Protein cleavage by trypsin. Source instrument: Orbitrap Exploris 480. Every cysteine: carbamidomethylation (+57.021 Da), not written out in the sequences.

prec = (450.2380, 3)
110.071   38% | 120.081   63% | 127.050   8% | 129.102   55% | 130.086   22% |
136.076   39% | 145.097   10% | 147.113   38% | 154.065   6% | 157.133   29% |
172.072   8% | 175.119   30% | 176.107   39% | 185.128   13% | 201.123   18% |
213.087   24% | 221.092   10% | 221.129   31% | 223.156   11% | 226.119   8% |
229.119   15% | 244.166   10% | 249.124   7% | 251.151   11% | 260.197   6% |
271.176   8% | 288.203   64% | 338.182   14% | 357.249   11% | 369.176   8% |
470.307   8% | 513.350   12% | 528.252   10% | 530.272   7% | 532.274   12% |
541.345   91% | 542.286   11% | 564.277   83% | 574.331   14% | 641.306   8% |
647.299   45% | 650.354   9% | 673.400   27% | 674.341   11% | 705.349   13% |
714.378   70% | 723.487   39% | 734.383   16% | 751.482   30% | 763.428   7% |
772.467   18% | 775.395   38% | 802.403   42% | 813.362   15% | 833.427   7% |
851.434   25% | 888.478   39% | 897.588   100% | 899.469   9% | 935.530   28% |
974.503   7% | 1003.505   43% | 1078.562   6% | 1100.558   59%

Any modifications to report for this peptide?
No reportable modification.

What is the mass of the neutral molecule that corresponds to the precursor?
Neutral mass: 1347.692 Da; formula: (m/z − 1.00728) × 3.

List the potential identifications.
GNVNIHPDDVLR (good, 85%); else IDTSAGMVAGWLK (speculative, 5%)
Different peptides fit this precursor.

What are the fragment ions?
immonium H = 110.071; b2 = 172.072; y1 = 175.119; y2-NH3 = 271.176; y2 = 288.203; y6 = 714.378; y7-H2O = 833.427; y7 = 851.434; y9 = 1078.562
Likely interfering peptide: ALVEYVVNQGKK/3 at m/z 449.93, with y1 = 147.113; b2 = 185.128; y5 = 574.331; y6 = 673.400; y7 = 772.467; b8 = 888.478; y8 = 935.530